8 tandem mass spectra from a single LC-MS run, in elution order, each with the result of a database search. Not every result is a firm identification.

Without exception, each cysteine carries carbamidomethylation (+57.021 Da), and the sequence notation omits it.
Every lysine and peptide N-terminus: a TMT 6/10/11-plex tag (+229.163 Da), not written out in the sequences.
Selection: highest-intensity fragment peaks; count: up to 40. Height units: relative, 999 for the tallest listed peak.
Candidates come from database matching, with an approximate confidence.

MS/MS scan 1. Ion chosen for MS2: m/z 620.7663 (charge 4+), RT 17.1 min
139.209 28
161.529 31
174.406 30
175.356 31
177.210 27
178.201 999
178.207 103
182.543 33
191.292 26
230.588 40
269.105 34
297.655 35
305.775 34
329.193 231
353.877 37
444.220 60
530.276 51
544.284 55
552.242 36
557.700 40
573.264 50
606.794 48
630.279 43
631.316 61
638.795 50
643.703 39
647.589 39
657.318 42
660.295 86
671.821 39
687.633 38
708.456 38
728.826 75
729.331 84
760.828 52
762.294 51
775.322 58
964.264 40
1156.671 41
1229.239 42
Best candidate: GENM[Oxidation]EDRAQEDGQDSEDGPR - 90%
Marked peaks: 329.193 [y(3)], 444.220 [y(4)], 573.264 [y(5)], 660.295 [y(6)], 775.322 [y(7)], 530.276 [b(3)], 638.795 [b(9)(2+)], 760.828 [b(11)(2+)], 630.279 [b(9)-NH3(2+)]

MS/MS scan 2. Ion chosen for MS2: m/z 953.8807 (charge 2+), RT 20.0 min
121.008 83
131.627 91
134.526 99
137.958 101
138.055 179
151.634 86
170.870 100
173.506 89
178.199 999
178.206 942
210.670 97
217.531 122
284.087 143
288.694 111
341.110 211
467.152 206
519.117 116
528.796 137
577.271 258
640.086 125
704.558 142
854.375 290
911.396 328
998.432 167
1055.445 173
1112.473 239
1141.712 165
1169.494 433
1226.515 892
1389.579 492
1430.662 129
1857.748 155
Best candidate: unassigned

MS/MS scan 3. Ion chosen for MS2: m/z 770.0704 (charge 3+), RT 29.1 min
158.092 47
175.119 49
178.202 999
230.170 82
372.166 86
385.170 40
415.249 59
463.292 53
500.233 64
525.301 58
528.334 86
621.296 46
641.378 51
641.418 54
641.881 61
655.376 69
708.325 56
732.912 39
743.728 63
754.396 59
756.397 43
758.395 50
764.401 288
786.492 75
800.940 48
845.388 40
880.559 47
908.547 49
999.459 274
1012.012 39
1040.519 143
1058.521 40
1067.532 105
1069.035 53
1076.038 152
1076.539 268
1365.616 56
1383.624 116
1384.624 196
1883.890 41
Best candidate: GAGLLQRPGTEPGHSAGSSGSR - 90%
Marked peaks: 175.119 [y(1)], 621.296 [y(7)], 708.325 [y(8)], 845.388 [y(9)], 999.459 [y(11)], 500.233 [y(11)(2+)], 1383.624 [y(15)], 415.249 [b(3)], 528.334 [b(4)], 641.418 [b(5)], 463.292 [b(7)(2+)], 655.376 [b(11)(2+)], 800.940 [b(14)(2+)], 158.092 [y(1)-NH3], 1365.616 [y(15)-H2O], 908.547 [b(7)-NH3], 764.401 [prec-NH3(3+)], 385.170 [int(PGTE)], 230.170 [cleaved tag], 1384.624 [y(15) M+1]

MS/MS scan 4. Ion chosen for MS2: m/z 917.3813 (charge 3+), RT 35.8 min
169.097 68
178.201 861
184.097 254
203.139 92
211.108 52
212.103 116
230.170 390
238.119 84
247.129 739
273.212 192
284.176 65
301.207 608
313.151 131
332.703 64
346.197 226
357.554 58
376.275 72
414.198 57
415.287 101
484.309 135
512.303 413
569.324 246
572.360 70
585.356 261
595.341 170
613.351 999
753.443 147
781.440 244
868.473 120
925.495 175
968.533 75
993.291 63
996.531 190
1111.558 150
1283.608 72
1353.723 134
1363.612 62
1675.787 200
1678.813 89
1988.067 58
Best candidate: no confident match

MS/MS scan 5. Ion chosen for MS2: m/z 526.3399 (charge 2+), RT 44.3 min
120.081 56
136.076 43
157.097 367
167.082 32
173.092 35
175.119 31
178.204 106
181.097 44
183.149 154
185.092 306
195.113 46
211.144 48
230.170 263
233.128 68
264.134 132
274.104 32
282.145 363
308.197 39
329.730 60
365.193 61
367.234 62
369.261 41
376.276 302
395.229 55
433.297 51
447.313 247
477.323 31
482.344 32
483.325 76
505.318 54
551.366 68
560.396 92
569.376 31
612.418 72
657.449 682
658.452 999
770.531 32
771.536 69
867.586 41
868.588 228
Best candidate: none found

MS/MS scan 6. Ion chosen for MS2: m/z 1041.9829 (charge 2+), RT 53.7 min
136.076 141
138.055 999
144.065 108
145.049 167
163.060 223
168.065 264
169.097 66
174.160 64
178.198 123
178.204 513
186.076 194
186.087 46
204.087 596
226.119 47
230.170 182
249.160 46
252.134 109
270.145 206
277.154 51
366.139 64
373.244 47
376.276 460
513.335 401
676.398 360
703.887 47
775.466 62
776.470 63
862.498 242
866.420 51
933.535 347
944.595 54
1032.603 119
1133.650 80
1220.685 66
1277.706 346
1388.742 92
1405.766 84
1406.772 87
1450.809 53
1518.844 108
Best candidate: not identified

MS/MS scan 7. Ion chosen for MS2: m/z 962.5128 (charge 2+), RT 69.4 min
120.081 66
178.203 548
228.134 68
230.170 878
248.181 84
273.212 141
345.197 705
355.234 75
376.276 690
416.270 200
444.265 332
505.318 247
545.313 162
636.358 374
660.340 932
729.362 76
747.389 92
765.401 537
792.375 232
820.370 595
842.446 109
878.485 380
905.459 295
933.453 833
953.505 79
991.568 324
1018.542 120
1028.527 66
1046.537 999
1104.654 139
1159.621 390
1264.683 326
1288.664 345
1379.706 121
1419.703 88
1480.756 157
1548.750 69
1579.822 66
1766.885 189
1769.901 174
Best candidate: DVTDCLLIEMEK - 99%
Marked peaks: 376.276 [y(1)], 505.318 [y(2)], 636.358 [y(3)], 765.401 [y(4)], 878.485 [y(5)], 991.568 [y(6)], 1104.654 [y(7)], 1264.683 [y(8)], 1379.706 [y(9)], 1480.756 [y(10)], 1579.822 [y(11)], 345.197 [b(1)], 444.265 [b(2)], 545.313 [b(3)], 660.340 [b(4)], 820.370 [b(5)], 933.453 [b(6)], 1046.537 [b(7)], 1159.621 [b(8)], 1288.664 [b(9)], 1419.703 [b(10)], 1548.750 [b(11)], 747.389 [y(4)-H2O], 1028.527 [b(7)-H2O], 416.270 [a(2)], 792.375 [a(5)], 905.459 [a(6)], 1018.542 [a(7)], 953.505 [prec-H2O(2+)], 230.170 [cleaved tag]

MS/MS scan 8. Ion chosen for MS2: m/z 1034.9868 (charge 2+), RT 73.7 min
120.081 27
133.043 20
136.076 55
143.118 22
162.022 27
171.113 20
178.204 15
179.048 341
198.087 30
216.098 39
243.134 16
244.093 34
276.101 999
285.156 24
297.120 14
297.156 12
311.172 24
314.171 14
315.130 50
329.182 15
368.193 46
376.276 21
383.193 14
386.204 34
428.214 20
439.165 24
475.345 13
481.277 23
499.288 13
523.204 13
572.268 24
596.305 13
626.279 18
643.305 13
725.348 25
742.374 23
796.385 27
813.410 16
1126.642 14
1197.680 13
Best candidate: none found

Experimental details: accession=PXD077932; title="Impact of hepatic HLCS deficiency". Sample: Mus musculus. Recorded for this sample: run type: fraction series; material: liver; genotype: Hlcs floxed; time: 24 h fasted; tmt mix: eGFP-injected control and iCre-injected Hlcs liver knockout; fraction: 13. The digest was prepared with trypsin. Instrument = Orbitrap Fusion Lumos; fragmentation = HCD.